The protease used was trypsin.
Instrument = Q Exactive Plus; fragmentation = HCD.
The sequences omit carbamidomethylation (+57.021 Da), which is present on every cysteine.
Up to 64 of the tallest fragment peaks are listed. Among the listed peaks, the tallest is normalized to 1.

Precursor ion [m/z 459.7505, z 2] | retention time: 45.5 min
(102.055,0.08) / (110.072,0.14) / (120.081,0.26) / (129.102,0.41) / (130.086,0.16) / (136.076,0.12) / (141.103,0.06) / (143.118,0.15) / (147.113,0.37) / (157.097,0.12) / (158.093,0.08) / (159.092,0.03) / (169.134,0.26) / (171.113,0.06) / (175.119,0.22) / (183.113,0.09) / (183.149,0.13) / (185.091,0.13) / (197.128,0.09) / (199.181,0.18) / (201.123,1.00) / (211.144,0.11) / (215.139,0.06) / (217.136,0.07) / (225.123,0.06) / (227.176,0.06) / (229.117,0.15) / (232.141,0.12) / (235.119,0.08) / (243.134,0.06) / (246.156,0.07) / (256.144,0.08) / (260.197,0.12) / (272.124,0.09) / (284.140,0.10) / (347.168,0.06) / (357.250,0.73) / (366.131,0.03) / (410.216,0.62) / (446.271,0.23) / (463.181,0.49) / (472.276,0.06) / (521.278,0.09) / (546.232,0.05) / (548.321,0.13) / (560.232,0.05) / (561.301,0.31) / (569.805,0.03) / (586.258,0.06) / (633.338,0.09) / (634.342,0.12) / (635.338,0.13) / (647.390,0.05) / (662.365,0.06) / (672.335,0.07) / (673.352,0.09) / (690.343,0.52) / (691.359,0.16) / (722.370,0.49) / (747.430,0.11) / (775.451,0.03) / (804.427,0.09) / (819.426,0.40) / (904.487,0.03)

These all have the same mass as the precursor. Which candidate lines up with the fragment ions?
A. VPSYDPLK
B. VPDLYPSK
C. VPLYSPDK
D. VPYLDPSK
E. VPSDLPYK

A, peptide VPSYDPLK.

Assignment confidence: almost certain, 99%
Assignments:
129.102  y1-H2O
130.086  y1-NH3
136.076  Y immonium
147.113  y1
169.134  a2
197.128  b2
260.197  y2
357.250  y3
366.131  int SYD
410.216  y7++
463.181  int PSYD
472.276  y4
560.232  int PSYDP
635.338  y5
722.370  y6
819.426  y7